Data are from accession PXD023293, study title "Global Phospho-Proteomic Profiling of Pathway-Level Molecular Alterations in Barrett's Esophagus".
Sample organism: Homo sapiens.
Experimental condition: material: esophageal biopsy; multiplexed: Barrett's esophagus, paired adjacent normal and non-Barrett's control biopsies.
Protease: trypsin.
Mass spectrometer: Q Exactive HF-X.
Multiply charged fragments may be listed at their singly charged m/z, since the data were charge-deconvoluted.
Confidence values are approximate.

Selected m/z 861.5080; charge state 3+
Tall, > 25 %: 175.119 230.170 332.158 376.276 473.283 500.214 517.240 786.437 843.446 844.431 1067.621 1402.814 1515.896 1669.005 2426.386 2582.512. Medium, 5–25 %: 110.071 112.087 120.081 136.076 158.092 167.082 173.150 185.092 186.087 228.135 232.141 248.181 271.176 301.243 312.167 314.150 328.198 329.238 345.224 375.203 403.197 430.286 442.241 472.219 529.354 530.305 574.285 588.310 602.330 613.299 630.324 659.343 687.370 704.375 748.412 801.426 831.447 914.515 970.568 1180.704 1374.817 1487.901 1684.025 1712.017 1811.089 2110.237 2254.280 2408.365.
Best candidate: [TMT6plex]-VTVNGVDMK[TMT6plex]LPVVLAN[Deamidated]GQIR
Probability correct: 0.98
Calculated mass: 2581.5031 Da; Precursor mass error: -0.4 ppm; Bonds covered: 13 of 19; Taxon: Homo sapiens; Residues the ladder does not order: N4-D7, M8-K9, G17-I19
Annotated peaks: 112.09 -> imm R-NH3, 158.09 -> y1-NH3, 175.12 -> y1, 230.17 -> whole tag, 271.18 -> y2-NH3, 301.24 -> a1, 329.24 -> b1, 430.29 -> b2, 473.28 -> y4, 529.35 -> b3, 588.31 -> y5, 659.34 -> y6, 914.52 -> b7, 970.57 -> y9, 1067.62 -> y10, 1180.70 -> y11, 1374.82 -> a9, 1402.81 -> b9, 1487.90 -> a10, 1515.90 -> b10, 1669.01 -> y13, 1684.03 -> a12, 1712.02 -> b12, 1811.09 -> b13, 2110.24 -> b16, 2254.28 -> y19, 2582.51 -> precursor